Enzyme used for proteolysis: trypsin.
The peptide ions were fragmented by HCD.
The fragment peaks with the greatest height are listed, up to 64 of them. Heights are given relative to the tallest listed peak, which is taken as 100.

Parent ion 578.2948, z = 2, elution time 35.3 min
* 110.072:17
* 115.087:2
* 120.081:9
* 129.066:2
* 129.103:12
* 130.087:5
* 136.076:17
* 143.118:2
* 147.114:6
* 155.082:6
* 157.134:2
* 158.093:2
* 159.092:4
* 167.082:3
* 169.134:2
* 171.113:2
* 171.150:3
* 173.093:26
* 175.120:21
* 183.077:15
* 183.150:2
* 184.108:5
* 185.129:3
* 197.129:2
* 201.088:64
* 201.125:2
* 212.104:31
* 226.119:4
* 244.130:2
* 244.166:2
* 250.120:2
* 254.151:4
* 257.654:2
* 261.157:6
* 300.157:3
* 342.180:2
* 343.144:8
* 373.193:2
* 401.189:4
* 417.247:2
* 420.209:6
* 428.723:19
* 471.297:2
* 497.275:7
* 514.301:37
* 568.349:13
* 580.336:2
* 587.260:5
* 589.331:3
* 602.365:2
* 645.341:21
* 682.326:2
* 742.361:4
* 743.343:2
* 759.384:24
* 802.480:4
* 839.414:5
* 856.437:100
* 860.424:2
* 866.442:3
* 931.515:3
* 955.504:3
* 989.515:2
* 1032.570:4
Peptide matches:
  EAVPNMPLER 99%
Formula: C49H82N14O16S; Error: -0.3 ppm; Matched intensity: 71%; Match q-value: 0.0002; Neutral mass: 1154.575 Da; Stretches of unproven order: E1-A2, L8-E9
Explained peaks:
mz,ion
143.118,internal-AV-CO
158.093,y1-NH3
169.134,internal-VP-CO
171.113,internal-AV
173.093,a2
175.120,y1
183.077,b2-H2O
184.108,internal-PN-CO
197.129,internal-VP
201.088,b2
212.104,internal-PN
300.157,b3
343.144,internal-PNM
417.247,y3
420.209,y7-NH3^2+
428.723,y7^2+
497.275,y4-NH3
514.301,y4
645.341,y5
682.326,internal-PNMPLE
742.361,y6-NH3
759.384,y6
839.414,y7-NH3
856.437,y7
955.504,y8